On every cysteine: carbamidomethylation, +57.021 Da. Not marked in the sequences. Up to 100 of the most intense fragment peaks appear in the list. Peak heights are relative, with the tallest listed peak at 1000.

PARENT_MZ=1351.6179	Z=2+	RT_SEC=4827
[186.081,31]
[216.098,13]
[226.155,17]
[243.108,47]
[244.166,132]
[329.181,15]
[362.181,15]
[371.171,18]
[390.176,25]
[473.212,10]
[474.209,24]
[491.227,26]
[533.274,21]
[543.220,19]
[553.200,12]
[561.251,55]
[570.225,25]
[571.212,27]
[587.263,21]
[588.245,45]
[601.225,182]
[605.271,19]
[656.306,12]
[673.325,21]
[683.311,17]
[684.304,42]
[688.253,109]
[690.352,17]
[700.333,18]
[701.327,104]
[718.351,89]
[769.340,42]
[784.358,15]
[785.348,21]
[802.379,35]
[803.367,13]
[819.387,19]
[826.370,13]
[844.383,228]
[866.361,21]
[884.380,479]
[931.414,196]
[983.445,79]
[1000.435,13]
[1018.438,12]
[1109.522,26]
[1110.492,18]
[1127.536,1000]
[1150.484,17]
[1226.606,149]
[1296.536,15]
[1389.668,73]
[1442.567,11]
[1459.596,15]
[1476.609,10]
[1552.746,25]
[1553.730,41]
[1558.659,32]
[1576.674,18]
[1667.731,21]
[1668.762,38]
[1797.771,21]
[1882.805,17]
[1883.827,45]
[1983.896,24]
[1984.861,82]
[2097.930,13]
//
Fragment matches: 244.17 y2 +PK; 561.25 y5 +SDD; 844.38 y7 +PW; 931.41 y8 +S; 1127.54 y10 +PV; 1226.61 y11 +V; 1389.67 y12 +Y; 1552.75 y13 +Y; 1883.83 y16 +SED; 1984.86 y17 +T; 243.11 b3 +NAG; 390.18 b4 +F; 491.23 b5 +T; 605.27 b6 +N; 718.35 b7 +I; 819.39 b8 +T; 1150.48 b11 +SED; 1476.61 b13 +YY; 226.16 y2-H2O; 826.37 y7-H2O; 1109.52 y10-H2O; 473.21 b5-H2O; 587.26 b6-H2O; 588.25 b6-NH3; 700.33 b7-H2O; 701.33 b7-NH3; 802.38 b8-NH3; 1018.44 b10-NH3; 1296.54 b12-NH3; 1459.60 b13-NH3; 1558.66 b14-NH3; 362.18 a4; 690.35 a7; 216.10 int(TN); 329.18 int(TNI); 371.17 int(SPW); 601.23 int(PWSDD)
Rank 1: NAGFTNITSEDYYVPVSPWSDDPK
Posterior probability: 99%
PTMs: none
Molecular formula: C122H172N28O42
Monoisotopic mass: 2701.2184 Da
Precursor mass error: +1.1 ppm
Matched intensity: 69%
Bond coverage: 14 of 23

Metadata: Sample origin: Sordaria macrospora. Experimental condition: strain: R19027 (wild type); genotype: wild type; genome: PRJNA391581; material: mycelium; time: 7 days; medium: BMM liquid medium; method: trypsin digestion, pH 8. Proteolysis: trypsin.